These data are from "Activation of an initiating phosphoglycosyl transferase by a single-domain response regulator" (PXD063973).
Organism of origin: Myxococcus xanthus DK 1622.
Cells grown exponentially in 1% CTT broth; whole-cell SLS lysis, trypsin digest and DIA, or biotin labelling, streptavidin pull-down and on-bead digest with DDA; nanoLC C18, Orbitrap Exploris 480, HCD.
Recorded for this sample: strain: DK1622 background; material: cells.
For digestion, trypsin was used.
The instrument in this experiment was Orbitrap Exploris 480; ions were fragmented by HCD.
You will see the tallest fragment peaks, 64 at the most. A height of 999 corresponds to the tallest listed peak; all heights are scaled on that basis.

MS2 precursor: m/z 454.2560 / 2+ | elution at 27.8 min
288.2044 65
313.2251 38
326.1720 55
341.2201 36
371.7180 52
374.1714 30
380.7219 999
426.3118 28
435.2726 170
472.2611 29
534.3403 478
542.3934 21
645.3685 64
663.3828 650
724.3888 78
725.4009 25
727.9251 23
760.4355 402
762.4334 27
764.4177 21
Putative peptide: FPEVFIR
Confidence in the match: very high, 99%
PTMs: none | Calculated mass: 906.4963 Da | Error: +1.2 ppm | Intensity explained: 90% | Bonds covered: 5 of 6 | Source protein: Novel STAND NTPase 3 domain-containing protein (MXAN_1907, Q1DB21) | Stretches of unproven order: I6-R7
Assigned peaks:
y2: 288.2044
internal PEV: 326.1720
y6-H2O^2: 371.7180
b3: 374.1714
y6^2: 380.7219
y3: 435.2726
y4: 534.3403
y5-H2O: 645.3685
y5: 663.3828
y6: 760.4355